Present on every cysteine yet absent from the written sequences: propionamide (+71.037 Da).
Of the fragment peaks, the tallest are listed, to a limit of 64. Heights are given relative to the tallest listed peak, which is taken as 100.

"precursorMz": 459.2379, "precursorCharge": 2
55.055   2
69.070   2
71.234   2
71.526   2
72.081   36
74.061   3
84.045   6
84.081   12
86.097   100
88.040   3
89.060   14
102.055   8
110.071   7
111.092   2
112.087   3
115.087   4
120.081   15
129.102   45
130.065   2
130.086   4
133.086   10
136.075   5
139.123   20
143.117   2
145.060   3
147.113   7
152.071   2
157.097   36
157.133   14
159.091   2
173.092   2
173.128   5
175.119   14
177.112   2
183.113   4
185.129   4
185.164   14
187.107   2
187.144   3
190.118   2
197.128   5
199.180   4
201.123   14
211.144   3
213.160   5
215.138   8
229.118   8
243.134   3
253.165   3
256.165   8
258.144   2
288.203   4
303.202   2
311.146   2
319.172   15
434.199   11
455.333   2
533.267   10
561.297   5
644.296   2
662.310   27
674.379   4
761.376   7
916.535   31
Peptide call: (carb)-LVEVDSGR - 90%
Modified residues: carbamylation on the N-terminus
Elemental formula: C37H64N12O15
Calculated monoisotopic mass: 916.4614 Da
Intensity explained: 59%
Backbone bonds with an ion: 6 of 7
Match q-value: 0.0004
Species: Homo sapiens
Neutral mass: 916.461 Da
Order not shown by the fragments: S6-G7
Fragment annotation:
86.097 → immonium L/I
129.102 → a1
72.081 → immonium V
157.097 → b1
662.310 → y6
319.172 → y3
201.123 → internal VE-CO
175.119 → y1
434.199 → y4
533.267 → y5
256.165 → b2
229.118 → internal VE
102.055 → immonium E
761.376 → y7
84.045 → immonium E-H2O
112.087 → immonium R-NH3
88.040 → immonium D
145.060 → internal SG
644.296 → y6-H2O

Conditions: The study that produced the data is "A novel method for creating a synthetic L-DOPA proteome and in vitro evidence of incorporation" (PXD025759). The sample is from Homo sapiens. Proof-of-concept study creating L-DOPA-containing peptides by enzymatic tyrosinase conversion of a whole-proteome digest, to support detection of L-DOPA misincorporation into proteins. A pooled digest of untreated SH-SY5Y neuroblastoma cells was analysed unconverted and after tyrosinase conversion at three enzyme-to-peptide ratios. Conditions of this sample: strain: SH-SY5Y; material: cell lysate tryptic digest (pooled, untreated cells); treatment: tyrosinase conversion; dose: tyrosinase:peptide 1:1. Digestion of the proteins employed trypsin. Instrument of acquisition: Q Exactive.